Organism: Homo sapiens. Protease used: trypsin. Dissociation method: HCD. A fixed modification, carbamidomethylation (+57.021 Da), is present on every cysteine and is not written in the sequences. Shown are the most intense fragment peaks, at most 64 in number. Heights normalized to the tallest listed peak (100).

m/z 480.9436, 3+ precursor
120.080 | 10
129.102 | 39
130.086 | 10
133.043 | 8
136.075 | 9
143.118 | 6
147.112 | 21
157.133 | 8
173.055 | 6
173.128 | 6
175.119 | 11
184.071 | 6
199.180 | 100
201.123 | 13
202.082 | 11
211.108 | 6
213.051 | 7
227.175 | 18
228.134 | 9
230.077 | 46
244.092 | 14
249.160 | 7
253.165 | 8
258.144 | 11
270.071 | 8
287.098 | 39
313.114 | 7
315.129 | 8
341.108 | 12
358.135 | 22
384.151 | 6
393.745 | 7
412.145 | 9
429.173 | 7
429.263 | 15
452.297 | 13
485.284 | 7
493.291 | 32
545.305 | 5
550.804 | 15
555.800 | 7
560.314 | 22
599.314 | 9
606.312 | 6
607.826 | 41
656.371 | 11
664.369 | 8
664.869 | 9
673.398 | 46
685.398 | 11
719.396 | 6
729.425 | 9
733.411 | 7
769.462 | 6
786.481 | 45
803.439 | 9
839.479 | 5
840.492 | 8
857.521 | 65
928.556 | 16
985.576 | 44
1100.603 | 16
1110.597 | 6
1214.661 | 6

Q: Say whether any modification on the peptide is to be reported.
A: No modifications to list.

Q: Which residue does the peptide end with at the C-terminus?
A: Lysine, i.e. K.

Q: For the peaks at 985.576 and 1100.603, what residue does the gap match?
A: gap=115.027; residue=aspartate (D); residue mass=115.027

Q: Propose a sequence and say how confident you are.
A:
  IINDGAAILRQEK (prob. 99%)

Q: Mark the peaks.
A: a2 = 199.180; y7 = 857.521; y5 = 673.398; internal ND = 230.077; y6 = 786.481; y9 = 985.576; y11++ = 607.826; y1-H2O = 129.102; internal NDG = 287.098; y9++ = 493.291; y4 = 560.314; internal NDGA = 358.135; y1 = 147.112; b2 = 227.175; y10 = 1100.603; y8 = 928.556; y7++ = 429.263; y10++ = 550.804; internal DGA = 244.092; y5-NH3 = 656.371; internal ND-CO = 202.082; y2-H2O = 258.144; y1-NH3 = 130.086; y11-NH3++ = 599.314; internal IN = 228.134; y12++ iso1 = 664.869; internal DGAA = 315.129; y7-NH3 = 840.492; y12++ = 664.369; y6++ = 393.745; y6-NH3 = 769.462; internal DG = 173.055

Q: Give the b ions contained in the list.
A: b2.

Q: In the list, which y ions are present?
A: y1, y4, y5, y6, y7, y8, y9, y10, y11 and y12.